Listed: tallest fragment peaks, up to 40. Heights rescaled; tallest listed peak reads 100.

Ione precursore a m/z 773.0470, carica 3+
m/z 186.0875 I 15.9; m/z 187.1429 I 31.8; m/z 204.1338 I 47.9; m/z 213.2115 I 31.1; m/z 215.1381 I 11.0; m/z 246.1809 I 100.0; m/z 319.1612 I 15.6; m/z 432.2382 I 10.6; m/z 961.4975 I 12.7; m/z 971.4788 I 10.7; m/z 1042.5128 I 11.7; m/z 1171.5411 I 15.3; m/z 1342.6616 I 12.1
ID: LTDNERLEAEGQADQSKADVK (0.90)
Chemical formula: C94H157N29O39 | Calculated mass: 2316.1193 Da | Mass error: -0.1 ppm | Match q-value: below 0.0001 | Neutral mass: 2316.119 Da | Residues the ladder does not order: L1-T2, D3-E8, G11-Q12, A13-K17, A18-D19, V20-K21
What each peak is: 186.0875 int. GQ | 187.1429 a2 | 215.1381 b2 | 246.1809 y2 | 432.2382 y4 | 961.4975 y9 | 971.4788 b8 | 1042.5128 b9 | 1171.5411 b10

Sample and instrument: The sample under study is from Microbacterium sp. LEw-1055. The sample was digested using trypsin. Which instrument? Q Exactive HF.